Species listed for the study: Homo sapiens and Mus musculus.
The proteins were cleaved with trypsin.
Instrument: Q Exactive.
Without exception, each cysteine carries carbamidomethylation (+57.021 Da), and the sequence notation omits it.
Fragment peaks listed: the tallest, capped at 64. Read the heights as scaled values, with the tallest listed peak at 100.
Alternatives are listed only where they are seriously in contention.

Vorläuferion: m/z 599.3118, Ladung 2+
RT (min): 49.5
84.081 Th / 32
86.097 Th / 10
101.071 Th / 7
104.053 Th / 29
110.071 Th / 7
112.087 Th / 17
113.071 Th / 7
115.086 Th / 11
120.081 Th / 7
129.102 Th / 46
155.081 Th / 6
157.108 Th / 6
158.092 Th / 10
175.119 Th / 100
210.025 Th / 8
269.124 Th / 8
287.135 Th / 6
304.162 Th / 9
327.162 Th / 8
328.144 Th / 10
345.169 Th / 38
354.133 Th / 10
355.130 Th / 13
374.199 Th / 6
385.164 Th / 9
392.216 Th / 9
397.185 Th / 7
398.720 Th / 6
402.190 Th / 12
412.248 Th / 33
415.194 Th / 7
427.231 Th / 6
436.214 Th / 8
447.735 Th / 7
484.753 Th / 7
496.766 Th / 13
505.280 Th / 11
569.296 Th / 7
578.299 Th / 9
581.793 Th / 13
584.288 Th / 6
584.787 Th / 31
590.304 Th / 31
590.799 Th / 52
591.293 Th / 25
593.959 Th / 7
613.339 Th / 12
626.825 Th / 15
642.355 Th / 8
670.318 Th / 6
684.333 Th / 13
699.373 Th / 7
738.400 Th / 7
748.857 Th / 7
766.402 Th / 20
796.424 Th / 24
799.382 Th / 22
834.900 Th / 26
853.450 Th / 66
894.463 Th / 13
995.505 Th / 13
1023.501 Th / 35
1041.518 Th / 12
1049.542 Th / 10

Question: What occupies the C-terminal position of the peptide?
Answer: Arginine, i.e. R.

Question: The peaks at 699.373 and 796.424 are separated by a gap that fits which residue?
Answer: The distance between the peaks is 97.051, which fits the residue mass of proline (P), 97.053.

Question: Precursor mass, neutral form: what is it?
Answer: 1196.609 Da, which is the difference m/z − 1.00728 multiplied by 2.

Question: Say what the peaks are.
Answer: 175.119 y1 | 304.162 y2 | 642.355 y5 | 699.373 y6 | 796.424 y7 | 398.720 y7^2 | 853.450 y8 | 427.231 y8^2 | 505.280 y9^2 | 345.169 b3 | 402.190 b4 | 327.162 b7^2 | 766.402 b8 | 894.463 b9 | 447.735 b9^2 | 1023.501 b10 | 157.108 y1-H2O | 158.092 y1-NH3 | 287.135 y2-NH3 | 415.194 y3-NH3 | 496.766 y9-NH3^2 | 1049.542 y10-NH3 | 328.144 b3-NH3 | 385.164 b4-NH3 | 374.199 a4 | 995.505 a10 | 590.304 parent-H2O^2 | 590.799 parent-NH3^2 | 155.081 int(GP) | 86.097 imm L/I | 101.071 imm Q | 104.053 imm M | 112.087 imm R-NH3

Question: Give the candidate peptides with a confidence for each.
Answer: MGRGPGPLQER (almost certain)

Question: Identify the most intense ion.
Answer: m/z 175.119 is y1: the last residue (R), charge 1+.

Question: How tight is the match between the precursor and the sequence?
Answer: The theoretical value, m/z 599.3115, yields a relative error of +0.5 ppm.